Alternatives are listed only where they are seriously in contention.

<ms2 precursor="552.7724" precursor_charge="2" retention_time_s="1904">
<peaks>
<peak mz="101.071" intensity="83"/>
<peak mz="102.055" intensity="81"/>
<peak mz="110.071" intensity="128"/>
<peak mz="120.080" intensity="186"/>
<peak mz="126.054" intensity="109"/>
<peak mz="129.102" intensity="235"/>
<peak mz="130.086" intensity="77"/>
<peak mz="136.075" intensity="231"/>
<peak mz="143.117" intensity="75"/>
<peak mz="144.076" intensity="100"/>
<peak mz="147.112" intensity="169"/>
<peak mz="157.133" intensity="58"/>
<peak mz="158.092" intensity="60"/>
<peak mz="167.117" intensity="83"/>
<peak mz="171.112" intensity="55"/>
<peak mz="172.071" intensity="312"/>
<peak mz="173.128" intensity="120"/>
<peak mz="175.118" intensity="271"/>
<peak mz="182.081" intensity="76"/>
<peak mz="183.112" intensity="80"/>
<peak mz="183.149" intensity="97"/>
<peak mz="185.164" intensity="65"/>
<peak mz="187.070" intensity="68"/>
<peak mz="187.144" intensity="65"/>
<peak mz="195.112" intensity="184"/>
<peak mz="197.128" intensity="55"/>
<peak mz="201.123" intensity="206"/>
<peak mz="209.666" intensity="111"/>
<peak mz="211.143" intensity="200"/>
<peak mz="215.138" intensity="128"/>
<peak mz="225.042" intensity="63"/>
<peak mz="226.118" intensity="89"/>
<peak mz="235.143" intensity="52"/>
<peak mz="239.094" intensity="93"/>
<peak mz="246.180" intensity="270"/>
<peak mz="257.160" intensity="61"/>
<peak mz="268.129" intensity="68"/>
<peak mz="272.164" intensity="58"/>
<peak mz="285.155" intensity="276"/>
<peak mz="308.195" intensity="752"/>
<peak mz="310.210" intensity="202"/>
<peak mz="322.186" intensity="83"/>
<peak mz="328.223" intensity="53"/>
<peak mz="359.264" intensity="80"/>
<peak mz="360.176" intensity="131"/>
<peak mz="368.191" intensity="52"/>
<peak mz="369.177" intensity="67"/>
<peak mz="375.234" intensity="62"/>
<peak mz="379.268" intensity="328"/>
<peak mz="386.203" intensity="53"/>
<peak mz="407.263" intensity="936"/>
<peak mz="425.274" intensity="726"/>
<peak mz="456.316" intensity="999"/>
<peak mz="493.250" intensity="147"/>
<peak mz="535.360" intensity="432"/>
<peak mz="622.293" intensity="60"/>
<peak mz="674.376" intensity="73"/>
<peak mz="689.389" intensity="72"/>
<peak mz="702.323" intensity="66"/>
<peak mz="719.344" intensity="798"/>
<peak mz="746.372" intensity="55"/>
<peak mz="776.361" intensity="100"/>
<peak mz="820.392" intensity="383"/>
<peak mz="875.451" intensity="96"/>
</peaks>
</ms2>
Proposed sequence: NGLTPENGFR (fairly high, 90%)
Formula: C47H73N15O16 | Cleavages seen: 7 of 9 | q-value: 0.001 | Measured neutral mass: 1103.530 Da | Stretches of unproven order: N1-G2, N7-G8
Peak identities: 719.34 y6 | 820.39 y7 | 172.07 b2 | 285.16 b3 | 175.12 y1 | 120.08 imm. F | 493.25 y4 | 360.18 y6^2+ | 144.08 a2 | 322.19 y2 | 102.06 imm. E | 268.13 b3-NH3 | 369.18 b4-NH3 | 702.32 y6-NH3 | 257.16 a3 | 158.09 y1-NH3 | 622.29 y5 | 386.20 b4 | 368.19 b4-H2O

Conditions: Protease: trypsin. Measured on Q Exactive HF-X.